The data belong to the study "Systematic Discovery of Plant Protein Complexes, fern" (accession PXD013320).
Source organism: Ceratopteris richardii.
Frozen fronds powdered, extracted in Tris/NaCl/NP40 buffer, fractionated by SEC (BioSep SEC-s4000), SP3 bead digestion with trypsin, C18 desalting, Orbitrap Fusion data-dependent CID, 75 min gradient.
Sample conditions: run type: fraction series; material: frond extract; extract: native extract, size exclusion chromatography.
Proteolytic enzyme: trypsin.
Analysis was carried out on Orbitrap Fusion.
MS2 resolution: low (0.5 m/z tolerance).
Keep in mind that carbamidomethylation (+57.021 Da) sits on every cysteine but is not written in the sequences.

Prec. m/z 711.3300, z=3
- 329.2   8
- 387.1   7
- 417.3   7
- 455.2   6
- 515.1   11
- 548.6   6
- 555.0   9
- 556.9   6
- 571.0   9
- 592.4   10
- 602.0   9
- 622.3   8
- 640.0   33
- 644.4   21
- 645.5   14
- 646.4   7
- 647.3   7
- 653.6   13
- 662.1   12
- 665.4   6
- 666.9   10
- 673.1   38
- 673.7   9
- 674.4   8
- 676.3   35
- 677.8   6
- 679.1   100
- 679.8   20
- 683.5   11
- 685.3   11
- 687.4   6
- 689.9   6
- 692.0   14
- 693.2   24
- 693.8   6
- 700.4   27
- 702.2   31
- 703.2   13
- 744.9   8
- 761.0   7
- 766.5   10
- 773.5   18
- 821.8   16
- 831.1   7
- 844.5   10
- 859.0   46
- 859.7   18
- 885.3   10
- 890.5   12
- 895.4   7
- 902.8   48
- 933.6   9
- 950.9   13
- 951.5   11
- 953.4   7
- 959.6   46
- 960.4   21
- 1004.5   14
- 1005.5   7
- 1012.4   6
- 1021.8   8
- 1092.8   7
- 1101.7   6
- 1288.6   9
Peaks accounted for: 329.2 -> b3; 455.2 -> b5-18; 640.0 -> y17^3; 644.4 -> y5; 653.6 -> b18^3; 673.7 -> y11^2; 744.9 -> b14^2; 766.5 -> y13^2; 773.5 -> y6; 844.5 -> y7; 859.0 -> y15^2; 902.8 -> y16^2; 959.6 -> y17^2; 1288.6 -> b12
Candidates:
1) DVNSGQSVKDEEAEEKPDR - 99%
Cleavages seen: 9 of 18; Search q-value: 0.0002; Protein's organism: Ceratopteris richardii; Precursor neutral mass: 2130.968 Da; Order taken from the database: D1-V2, G5-Q6, S7-V8, K9-E12, E15-D18